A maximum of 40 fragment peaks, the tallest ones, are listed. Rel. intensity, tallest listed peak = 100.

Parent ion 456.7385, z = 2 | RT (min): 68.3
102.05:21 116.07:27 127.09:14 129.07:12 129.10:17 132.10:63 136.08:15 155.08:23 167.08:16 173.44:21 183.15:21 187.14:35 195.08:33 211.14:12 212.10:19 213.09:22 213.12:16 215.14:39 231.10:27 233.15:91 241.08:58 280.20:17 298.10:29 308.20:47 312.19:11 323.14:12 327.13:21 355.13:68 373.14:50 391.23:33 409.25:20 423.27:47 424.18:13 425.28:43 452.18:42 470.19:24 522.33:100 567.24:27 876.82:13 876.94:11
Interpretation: EEGGPPLTL
Confidence in the match: moderate, 70%
Other contenders: QEDPLPTL (very low, 30%)
Observed mass: 911.462 Da
Fragment matches (best match):
132.10  y1
233.15  y2
373.14  b4
470.19  b5
567.24  b6
215.14  y2-H2O
425.28  y4-H2O
522.33  y5-H2O
241.08  b2-H2O
298.10  b3-H2O
355.13  b4-H2O
452.18  b5-H2O
102.05  a1
231.10  a2
127.09  internal-GP-CO
155.08  internal-GP
183.15  internal-PL-CO
211.14  internal-PL
212.10  internal-GGP
308.20  internal-PPL
312.19  internal-PLT
409.25  internal-PPLT

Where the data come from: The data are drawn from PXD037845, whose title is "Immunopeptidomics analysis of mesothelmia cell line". Source organism: Homo sapiens. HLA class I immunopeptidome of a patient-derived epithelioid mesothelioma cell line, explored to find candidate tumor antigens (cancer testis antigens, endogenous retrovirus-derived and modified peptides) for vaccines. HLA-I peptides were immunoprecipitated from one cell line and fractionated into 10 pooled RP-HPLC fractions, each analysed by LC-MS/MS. Protease: none. Measured on Orbitrap Fusion.